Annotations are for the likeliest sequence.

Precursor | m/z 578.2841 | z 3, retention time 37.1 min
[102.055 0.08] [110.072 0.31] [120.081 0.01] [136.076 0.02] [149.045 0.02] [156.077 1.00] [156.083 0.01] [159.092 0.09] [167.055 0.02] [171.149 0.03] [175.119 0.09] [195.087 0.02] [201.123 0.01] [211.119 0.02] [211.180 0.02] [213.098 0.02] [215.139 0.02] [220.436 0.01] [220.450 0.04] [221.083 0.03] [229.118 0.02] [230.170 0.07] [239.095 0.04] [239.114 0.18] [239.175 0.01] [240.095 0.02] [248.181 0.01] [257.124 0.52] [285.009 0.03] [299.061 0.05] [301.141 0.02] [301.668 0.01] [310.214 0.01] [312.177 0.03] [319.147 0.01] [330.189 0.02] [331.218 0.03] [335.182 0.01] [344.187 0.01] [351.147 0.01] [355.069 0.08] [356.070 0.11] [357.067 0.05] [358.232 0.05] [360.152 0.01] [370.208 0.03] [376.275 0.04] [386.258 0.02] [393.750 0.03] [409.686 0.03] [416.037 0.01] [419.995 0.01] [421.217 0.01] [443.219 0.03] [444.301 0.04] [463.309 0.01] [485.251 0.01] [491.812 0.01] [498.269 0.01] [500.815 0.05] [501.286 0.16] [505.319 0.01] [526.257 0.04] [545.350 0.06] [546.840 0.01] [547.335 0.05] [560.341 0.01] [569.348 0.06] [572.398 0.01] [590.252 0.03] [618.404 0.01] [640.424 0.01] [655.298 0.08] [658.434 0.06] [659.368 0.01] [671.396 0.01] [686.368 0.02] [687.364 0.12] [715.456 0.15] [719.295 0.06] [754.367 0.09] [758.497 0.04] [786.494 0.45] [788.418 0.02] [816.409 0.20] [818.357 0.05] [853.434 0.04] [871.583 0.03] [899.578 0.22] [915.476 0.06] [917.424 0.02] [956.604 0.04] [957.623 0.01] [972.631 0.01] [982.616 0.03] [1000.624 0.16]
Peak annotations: 175.12 = y1 | 312.18 = y2 | 443.22 = y3 | 590.25 = y4 | 719.30 = y5 | 360.15 = y5^2 | 818.36 = y6 | 409.69 = y6^2 | 917.42 = y7 | 386.26 = b2 | 501.29 = b3 | 687.36 = b4 | 816.41 = b5 | 915.48 = b6 | 526.26 = y4-CH4SO | 655.30 = y5-CH4SO | 351.15 = y5-H2O^2 | 754.37 = y6-CH4SO | 853.43 = y7-CH4SO | 659.37 = a4 | 102.06 = imm E | 110.07 = imm H | 159.09 = imm W | 230.17 = cleaved tag
Match: (tmt)-GVDWEVVEM(ox)MHR, 0.90 or (tmt)-GVDWEVVEMM(ox)HR, 0.05
Theoretical neutral mass: 1731.8276 Da
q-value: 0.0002
Precursor neutral mass: 1731.830 Da

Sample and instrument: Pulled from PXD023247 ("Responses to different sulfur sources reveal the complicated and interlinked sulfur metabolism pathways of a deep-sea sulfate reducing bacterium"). organism=Oceanidesulfovibrio marinus. Recorded for this sample: run type: fraction series; strain: CS1; material: cells. The protease here was trypsin. Setup: Q Exactive Plus, HCD.